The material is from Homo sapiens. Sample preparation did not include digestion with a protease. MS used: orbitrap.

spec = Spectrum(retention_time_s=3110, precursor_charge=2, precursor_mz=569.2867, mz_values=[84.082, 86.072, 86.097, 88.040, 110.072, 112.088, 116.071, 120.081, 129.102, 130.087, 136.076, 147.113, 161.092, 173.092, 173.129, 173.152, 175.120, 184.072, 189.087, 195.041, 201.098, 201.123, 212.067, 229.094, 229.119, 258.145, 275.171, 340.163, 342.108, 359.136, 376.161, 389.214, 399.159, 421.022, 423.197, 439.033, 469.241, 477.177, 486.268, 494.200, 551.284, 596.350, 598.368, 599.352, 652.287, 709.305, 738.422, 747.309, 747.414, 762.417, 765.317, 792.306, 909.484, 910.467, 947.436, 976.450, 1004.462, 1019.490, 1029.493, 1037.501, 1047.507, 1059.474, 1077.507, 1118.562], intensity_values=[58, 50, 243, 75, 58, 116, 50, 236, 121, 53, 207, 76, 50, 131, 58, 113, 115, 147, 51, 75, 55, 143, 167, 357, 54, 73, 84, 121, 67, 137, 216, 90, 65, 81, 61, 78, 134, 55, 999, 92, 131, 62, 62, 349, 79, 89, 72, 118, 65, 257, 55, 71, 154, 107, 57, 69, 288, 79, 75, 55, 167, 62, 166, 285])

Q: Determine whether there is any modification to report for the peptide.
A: Modifications to report: none.

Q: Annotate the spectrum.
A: {"147.113": "y1 +K", "275.171": "y2 +Q", "389.214": "y3 +N", "486.268": "y4 +P", "599.352": "y5 +L", "762.417": "y6 +Y", "909.484": "y7 +F", "229.094": "b2 +NN", "376.161": "b3 +F", "129.102": "y1-18", "130.087": "y1-17", "258.145": "y2-17", "469.241": "y4-17", "212.067": "b2-17", "359.136": "b3-17", "201.098": "a2", "340.163": "internal-PNQ", "84.082": "imm(K-17)", "86.097": "imm(L/I)", "120.081": "imm(F)", "136.076": "imm(Y)"}

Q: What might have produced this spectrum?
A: NNFYLPNQK - 99%

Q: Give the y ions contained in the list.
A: y1, y2, y3, y4, y5, y6 and y7.